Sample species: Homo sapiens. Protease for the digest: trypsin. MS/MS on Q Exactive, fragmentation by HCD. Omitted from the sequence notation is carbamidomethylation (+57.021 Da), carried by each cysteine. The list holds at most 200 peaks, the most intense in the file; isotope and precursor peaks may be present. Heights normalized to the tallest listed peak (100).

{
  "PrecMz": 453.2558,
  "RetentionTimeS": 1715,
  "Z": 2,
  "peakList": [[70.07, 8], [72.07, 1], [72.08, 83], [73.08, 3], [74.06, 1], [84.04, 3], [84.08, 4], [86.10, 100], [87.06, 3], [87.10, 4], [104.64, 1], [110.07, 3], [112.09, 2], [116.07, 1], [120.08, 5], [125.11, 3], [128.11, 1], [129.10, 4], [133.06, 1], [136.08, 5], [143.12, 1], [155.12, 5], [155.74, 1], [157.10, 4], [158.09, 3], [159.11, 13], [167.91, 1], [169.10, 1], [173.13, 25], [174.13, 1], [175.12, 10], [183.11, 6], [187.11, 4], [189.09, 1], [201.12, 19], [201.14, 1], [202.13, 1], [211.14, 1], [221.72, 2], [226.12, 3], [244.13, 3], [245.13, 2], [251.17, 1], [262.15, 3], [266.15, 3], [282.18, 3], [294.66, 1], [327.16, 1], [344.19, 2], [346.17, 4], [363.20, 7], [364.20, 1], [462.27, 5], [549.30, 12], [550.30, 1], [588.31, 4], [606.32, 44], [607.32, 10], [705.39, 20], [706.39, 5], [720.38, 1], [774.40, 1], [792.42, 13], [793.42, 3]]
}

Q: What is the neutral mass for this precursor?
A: The value is 904.497 Da, the product of (m/z − 1.00728) and 2.

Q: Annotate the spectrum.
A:
175.12,y1 +R
262.15,y2 +S
363.20,y3 +T
462.27,y4 +V
549.30,y5 +S
606.32,y6 +G
705.39,y7 +V
792.42,y8 +S
201.12,b2 +LS
158.09,y1-NH3
245.13,y2-NH3
346.17,y3-NH3
266.15,y5-H2O 2+
588.31,y6-H2O
294.66,y6-H2O 2+
344.19,y7-H2O 2+
183.11,b2-H2O
282.18,b3-H2O
173.13,a2
129.10,VG-CO internal
157.10,VG internal
159.11,SV-CO internal
169.10,SV-H2O internal
187.11,SV internal
189.09,TS internal
226.12,SVG-H2O internal
244.13,SVG internal
72.08,imm V
74.06,imm T
86.10,imm L/I
112.09,imm R-NH3
73.08,imm V isotope
87.10,imm L/I isotope
174.13,a2 isotope
202.13,b2 isotope
364.20,y3 isotope
550.30,y5 isotope
607.32,y6 isotope
706.39,y7 isotope
793.42,y8 isotope

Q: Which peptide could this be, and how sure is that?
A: LSVGSVTSR (prob. 0.99)

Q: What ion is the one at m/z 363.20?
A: m/z 363.20 represents y3, namely the last 3 residues (TSR), charge 1+.

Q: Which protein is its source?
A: Transcription initiation factor TFIID subunit 9 (TAF9, Q16594), residues 148 to 156.